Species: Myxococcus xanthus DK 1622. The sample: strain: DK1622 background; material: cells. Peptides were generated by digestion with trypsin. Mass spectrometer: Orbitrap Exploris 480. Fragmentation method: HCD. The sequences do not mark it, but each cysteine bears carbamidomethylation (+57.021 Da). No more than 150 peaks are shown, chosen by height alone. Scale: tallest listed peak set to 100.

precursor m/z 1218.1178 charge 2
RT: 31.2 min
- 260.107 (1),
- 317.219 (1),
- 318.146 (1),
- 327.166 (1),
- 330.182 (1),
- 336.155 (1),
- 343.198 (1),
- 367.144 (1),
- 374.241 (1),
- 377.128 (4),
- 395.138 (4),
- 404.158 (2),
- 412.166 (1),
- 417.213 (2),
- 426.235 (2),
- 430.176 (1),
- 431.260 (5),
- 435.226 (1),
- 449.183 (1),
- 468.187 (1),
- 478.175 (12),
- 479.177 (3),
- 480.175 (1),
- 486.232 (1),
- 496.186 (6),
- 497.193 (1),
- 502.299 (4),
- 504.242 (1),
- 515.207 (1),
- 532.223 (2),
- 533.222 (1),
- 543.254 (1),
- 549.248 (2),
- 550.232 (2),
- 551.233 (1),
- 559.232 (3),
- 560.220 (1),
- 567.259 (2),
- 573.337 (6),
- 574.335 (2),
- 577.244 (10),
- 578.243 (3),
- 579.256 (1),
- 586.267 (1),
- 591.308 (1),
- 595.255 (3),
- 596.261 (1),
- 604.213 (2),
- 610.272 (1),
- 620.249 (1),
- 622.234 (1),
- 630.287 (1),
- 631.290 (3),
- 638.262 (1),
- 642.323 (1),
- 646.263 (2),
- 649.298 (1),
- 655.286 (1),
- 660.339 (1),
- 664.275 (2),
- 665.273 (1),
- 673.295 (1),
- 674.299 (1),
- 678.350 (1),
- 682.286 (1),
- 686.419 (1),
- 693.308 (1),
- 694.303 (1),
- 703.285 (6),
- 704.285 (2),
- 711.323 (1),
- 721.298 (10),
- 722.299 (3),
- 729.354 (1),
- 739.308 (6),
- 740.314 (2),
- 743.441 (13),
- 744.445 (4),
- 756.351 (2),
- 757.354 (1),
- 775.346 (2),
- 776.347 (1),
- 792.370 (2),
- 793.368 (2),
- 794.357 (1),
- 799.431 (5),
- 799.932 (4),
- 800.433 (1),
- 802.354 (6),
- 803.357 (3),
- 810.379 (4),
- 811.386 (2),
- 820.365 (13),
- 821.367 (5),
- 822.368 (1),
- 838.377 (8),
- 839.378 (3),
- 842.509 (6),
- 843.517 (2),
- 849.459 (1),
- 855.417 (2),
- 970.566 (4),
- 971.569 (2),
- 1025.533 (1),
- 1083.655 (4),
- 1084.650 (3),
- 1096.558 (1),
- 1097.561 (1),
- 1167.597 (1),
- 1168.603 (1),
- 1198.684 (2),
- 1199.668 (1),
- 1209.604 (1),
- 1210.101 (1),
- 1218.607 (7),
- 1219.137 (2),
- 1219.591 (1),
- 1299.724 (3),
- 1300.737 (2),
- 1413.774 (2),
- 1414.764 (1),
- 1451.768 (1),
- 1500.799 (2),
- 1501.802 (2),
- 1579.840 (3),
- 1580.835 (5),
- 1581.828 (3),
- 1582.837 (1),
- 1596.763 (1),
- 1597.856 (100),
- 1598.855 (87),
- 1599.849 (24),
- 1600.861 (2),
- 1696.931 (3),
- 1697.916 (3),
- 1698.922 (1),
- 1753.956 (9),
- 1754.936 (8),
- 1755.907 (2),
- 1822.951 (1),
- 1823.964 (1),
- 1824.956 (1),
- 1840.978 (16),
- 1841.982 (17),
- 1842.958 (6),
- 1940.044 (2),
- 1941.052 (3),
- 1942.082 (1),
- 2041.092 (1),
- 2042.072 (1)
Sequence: CSFTVSGVPSNTDLQVGLAAGGGLK
Posterior probability: 99%
Mods: only the fixed ones; Error: +2.0 ppm; Intensity explained: 79%; Cleavages seen: 20 of 24; Observed mass: 2434.221 Da
Assignments:
  317.219 y(3)
  318.146 internal SFT-H2O
  336.155 internal SFT
  343.198 internal VSGV
  367.144 a(3)
  374.241 y(4)
  377.128 b(3)-H2O
  395.138 b(3)
  431.260 y(5)
  435.226 internal SFTV
  478.175 b(4)-H2O
  479.177 b(4)-H2O 13C
  496.186 b(4)
  497.193 b(4) 13C
  502.299 y(6)
  515.207 internal PSNTD
  567.259 a(5)
  573.337 y(7)
  574.335 y(7) 13C
  577.244 b(5)-H2O
  578.243 b(5)-H2O 13C
  595.255 b(5)
  596.261 b(5) 13C
  664.275 b(6)-H2O
  665.273 b(6)-H2O 13C
  682.286 b(6)
  686.419 y(8)
  721.298 b(7)-H2O
  722.299 b(7)-H2O 13C
  739.308 b(7)
  740.314 b(7) 13C
  743.441 y(9)
  744.445 y(9) 13C
  799.431 y(17)++
  799.932 y(17)++ 13C
  800.433 y(17)++ 13C2
  810.379 a(8)
  811.386 a(8) 13C
  820.365 b(8)-H2O
  821.367 b(8)-H2O 13C
  822.368 b(8)-H2O 13C2
  838.377 b(8)
  839.378 b(8) 13C
  842.509 y(10)
  843.517 y(10) 13C
  970.566 y(11)
  971.569 y(11) 13C
  1083.655 y(12)
  1084.650 y(12) 13C
  1198.684 y(13)
  1209.604 prec-NH3++
  1210.101 prec-NH3++ 13C
  1299.724 y(14)
  1300.737 y(14) 13C
  1413.774 y(15)
  1500.799 y(16)
  1501.802 y(16) 13C
  1579.840 y(17)-H2O
  1580.835 y(17)-NH3
  1581.828 y(17)-NH3 13C
  1582.837 y(17)-NH3 13C2
  1597.856 y(17)
  1598.855 y(17) 13C
  1599.849 y(17) 13C2
  1600.861 y(17) 13C3
  1696.931 y(18)
  1753.956 y(19)
  1822.951 y(20)-H2O
  1823.964 y(20)-NH3
  1824.956 y(20)-NH3 13C
  1840.978 y(20)
  1841.982 y(20) 13C
  1940.044 y(21)
  1941.052 y(21) 13C
  2041.092 y(22)